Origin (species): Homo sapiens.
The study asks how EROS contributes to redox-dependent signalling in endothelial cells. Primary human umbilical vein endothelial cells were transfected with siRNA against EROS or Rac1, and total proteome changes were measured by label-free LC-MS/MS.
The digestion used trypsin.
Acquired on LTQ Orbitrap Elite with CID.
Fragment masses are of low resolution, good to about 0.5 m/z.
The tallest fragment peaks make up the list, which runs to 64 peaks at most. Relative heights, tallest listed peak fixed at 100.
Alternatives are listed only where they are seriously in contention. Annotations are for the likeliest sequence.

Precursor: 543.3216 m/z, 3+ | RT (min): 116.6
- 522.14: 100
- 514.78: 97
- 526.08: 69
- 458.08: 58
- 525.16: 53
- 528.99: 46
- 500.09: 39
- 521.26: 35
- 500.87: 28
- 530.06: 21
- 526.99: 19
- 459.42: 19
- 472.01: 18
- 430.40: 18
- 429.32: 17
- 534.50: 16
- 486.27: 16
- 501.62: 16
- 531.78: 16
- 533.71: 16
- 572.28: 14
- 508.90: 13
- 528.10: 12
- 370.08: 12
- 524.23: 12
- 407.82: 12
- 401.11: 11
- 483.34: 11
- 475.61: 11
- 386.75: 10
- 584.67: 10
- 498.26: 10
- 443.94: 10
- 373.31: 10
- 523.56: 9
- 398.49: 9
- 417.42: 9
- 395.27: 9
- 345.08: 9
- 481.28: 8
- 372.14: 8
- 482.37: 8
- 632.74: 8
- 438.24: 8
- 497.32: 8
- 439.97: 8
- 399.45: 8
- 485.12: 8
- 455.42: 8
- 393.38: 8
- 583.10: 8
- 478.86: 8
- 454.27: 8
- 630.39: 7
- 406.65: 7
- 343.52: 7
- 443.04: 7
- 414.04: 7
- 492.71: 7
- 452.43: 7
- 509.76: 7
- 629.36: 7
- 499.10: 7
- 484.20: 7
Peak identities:
* 459.42 = y4
* 572.28 = y5 +L
* 500.09 = y9²⁺
* 630.39 = b6
* 528.99 = b10²⁺
Proposed peptides:
1. AANIYPLSLLLNLGR [firm, 98%]
Theoretical neutral mass: 1626.9457 Da
Precursor mass error: -1.7 ppm
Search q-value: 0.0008
Protein: Sodium/hydrogen exchanger 6 (SLC9A6, Q92581)
Organism: Homo sapiens
Order not shown by the fragments: A1-P6, L7-L10, N12-R15